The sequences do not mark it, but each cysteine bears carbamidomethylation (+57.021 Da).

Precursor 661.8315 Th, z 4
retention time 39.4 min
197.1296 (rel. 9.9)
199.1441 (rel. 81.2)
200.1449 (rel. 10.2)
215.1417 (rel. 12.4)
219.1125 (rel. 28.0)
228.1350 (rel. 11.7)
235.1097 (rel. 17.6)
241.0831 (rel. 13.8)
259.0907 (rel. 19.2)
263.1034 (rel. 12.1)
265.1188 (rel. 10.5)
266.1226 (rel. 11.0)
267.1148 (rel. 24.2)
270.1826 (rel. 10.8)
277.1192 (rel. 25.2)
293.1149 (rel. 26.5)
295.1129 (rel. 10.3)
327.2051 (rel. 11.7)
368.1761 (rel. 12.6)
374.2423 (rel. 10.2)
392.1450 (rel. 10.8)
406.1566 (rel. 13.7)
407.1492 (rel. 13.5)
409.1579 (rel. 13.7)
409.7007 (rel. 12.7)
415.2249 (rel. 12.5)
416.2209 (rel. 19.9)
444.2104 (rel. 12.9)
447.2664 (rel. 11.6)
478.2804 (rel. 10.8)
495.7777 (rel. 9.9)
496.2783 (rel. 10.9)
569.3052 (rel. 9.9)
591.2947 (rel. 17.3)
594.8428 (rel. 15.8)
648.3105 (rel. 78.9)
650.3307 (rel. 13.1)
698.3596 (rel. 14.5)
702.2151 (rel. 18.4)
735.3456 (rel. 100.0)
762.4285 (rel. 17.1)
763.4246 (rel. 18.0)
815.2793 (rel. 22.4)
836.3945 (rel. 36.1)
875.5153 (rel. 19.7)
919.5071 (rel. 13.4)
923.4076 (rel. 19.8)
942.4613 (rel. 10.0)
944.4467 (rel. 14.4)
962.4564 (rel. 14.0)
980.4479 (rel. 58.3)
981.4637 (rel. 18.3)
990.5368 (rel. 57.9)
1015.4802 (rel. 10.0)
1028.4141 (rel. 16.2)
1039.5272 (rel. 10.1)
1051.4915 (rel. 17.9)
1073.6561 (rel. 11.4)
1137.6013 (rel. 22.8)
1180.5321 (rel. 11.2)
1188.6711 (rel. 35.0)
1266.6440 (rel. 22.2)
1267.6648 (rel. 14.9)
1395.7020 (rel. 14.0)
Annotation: 735.3456 [y7], 199.1441 [b2], 648.3105 [y6], 980.4479 [y10], 836.3945 [y8], 1188.6711 [b12], 277.1192 [FE internal], 259.0907 [EE internal], 1051.4915 [y11], 235.1097 [DF-CO internal], 591.2947 [y5], 594.8428 [b12++], 241.0831 [EE-H2O internal], 409.7007 [y8-H2O++], 368.1761 [y7++], 263.1034 [DF internal], 228.1350 [NI internal], 327.2051 [b4], 1073.6561 [b11], 1180.5321 [y12], 270.1826 [b3], 392.1450 [DFE internal], 200.1449 [b2 isotope], 374.2423 [y3]
Best candidate: VVAGVLHLGNIDFEEAGSTSGGCNLK - 0.99
Modifications: only the fixed ones
Calculated monoisotopic mass: 2643.2963 Da
Explained intensity: 50%
Backbone bonds with an ion: 13 of 25

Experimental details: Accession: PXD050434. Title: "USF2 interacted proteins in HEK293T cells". Organism(s): Homo sapiens. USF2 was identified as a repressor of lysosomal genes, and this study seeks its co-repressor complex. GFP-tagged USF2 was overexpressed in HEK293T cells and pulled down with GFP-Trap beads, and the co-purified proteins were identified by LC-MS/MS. Experimental condition: strain: HEK293T; material: cells; genotype: overexpression of GFP-USF2; treatment: GFP-Trap pull-down (bait GFP-USF2); extract: GFP-Trap eluate. For digestion, trypsin was used. The instrument in this experiment was Orbitrap Exploris 240; ions were fragmented by HCD.